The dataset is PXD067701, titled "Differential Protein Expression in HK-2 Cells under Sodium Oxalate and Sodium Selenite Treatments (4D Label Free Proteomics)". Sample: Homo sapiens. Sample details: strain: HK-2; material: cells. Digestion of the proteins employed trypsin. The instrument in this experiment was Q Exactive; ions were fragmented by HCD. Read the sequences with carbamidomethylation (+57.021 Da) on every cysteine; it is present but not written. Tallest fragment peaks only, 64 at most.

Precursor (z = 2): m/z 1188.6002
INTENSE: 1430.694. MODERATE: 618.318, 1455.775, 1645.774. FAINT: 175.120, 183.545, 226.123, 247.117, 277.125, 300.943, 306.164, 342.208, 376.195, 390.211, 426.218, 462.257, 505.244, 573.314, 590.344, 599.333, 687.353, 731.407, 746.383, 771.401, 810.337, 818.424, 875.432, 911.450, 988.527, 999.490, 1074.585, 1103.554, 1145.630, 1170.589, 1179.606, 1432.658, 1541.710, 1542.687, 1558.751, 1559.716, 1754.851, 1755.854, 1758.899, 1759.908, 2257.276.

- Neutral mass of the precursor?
  2375.186 Da, i.e. (m/z − 1.00728) × 2.

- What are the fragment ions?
  y(1) +R (175.120), y(2) +M (306.164), y(4) +GV (462.257), y(6) +FH (746.383), y(7) +E (875.432), y(8) +L (988.527), y(9) +D (1103.554), y(12) +PTE (1430.694), y(13) +Q (1558.751), y(14) +S (1645.774), y(15) +I (1758.899), b(3) +LDL (342.208), b(5) +FE (618.318), b(6) +I (731.407), b(7) +S (818.424), y(13)-NH3 (1541.710), precursor-H2O 2+ (1179.606), internal-QP (226.123), y(15) iso1 (1759.908)

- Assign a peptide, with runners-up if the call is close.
    LDLFEISQPTEDLEFHGVMR | confident

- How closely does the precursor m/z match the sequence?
  m/z calculated: 1188.5807. Resulting error: +16.4 ppm.

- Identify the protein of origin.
  Afadin (AFDN, P55196), residues 25 to 44.

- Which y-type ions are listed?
  y1, y2, y4, y6, y7, y8, y9, y12, y13, y14 and y15.